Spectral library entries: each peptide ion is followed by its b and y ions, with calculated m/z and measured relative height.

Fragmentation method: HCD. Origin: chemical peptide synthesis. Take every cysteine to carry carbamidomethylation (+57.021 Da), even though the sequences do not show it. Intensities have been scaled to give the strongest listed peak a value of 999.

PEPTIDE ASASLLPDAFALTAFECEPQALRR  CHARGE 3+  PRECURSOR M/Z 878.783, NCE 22
[159.076, 47] "b2"
[230.114, 41] "b3"
[317.146, 41] "b4"
[430.230, 124] "b5"
[543.314, 158] "b6"
[755.393, 14] "b8"
[826.430, 27] "b9"
[831.425, 12] "y14(2+)"
[904.959, 12] "y15(2+)"
[940.478, 16] "y16(2+)"
[997.991, 15] "y17(2+)"
[1046.518, 999] "y18(2+)"
[1103.060, 214] "y19(2+)"
[1159.602, 76] "y20(2+)"
[1203.118, 62] "y21(2+)"
[1238.636, 30] "y22(2+)"

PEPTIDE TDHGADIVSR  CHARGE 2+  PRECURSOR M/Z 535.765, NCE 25
[175.119, 15] "y1"
[217.082, 16] "b2"
[262.151, 20] "y2"
[354.141, 163] "b3"
[361.219, 23] "y3"
[411.162, 40] "b4"
[427.728, 999] "y8(2+)"
[474.303, 74] "y4"
[482.199, 34] "b5"
[485.241, 95] "y9(2+)"
[589.330, 48] "y5"
[597.226, 47] "b6"
[660.367, 65] "y6"
[710.310, 19] "b7"
[717.389, 335] "y7"
[809.379, 20] "b8"
[854.448, 35] "y8"
[896.411, 9] "b9"

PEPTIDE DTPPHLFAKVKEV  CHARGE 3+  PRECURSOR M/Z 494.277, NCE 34
[118.086, 174] "y1"
[217.082, 495] "b2"
[237.650, 6] "y4(2+)"
[247.129, 57] "y2"
[301.697, 16] "y5(2+)"
[337.216, 25] "y6(2+)"
[375.224, 286] "y3"
[410.750, 34] "y7(2+)"
[467.292, 42] "y8(2+)"
[474.292, 102] "y4"
[535.821, 510] "y9(2+)"
[584.348, 823] "y10(2+)"
[602.387, 78] "y5"
[632.874, 999] "y11(2+)"
[673.424, 98] "y6"
[682.372, 12] "b12(2+)"
[820.493, 140] "y7"
[933.577, 110] "y8"
[1070.636, 31] "y9"
[1167.688, 11] "y10"

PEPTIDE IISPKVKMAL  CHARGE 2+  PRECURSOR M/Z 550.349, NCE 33
[132.102, 999] "y1"
[203.139, 329] "y2"
[227.175, 496] "b2"
[393.749, 348] "y7(2+)"
[437.265, 589] "y8(2+)"
[462.274, 188] "y4"
[561.343, 179] "y5"
[786.491, 315] "y7"
[873.523, 879] "y8"

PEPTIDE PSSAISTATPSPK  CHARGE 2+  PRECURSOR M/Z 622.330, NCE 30
[147.113, 410] "y1"
[185.092, 509] "b2"
[244.166, 349] "y2"
[272.124, 134] "b3"
[331.198, 100] "y3"
[343.161, 545] "b4"
[428.250, 467] "y4"
[456.245, 230] "b5"
[529.298, 110] "y5"
[701.383, 256] "y7"
[788.415, 999] "y8"
[901.499, 402] "y9"
[1059.568, 500] "y11"
[1146.600, 253] "y12"

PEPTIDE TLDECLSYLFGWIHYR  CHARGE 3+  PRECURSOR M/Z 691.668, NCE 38
[175.119, 432] "y1"
[215.139, 610] "b2"
[238.124, 107] "y3(2+)"
[330.166, 222] "b3"
[338.182, 335] "y2"
[416.217, 97] "y6(2+)"
[475.241, 543] "y3"
[489.751, 65] "y7(2+)"
[588.325, 371] "y4"
[774.405, 172] "y5"
[831.426, 846] "y6"
[978.494, 999] "y7"
[1091.578, 480] "y8"
[1254.642, 182] "y9"
[1341.674, 480] "y10"

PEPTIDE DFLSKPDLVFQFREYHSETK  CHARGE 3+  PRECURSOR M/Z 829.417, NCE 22
[248.160, 79] "y2"
[263.103, 150] "b2"
[376.187, 89] "b3"
[463.219, 116] "b4"
[736.352, 63] "y11(2+)"
[803.393, 67] "b7"
[948.468, 999] "y15(2+)"
[1012.515, 163] "y16(2+)"
[1056.031, 314] "y17(2+)"
[1112.573, 79] "y18(2+)"
[1120.045, 146] "b18(2+)"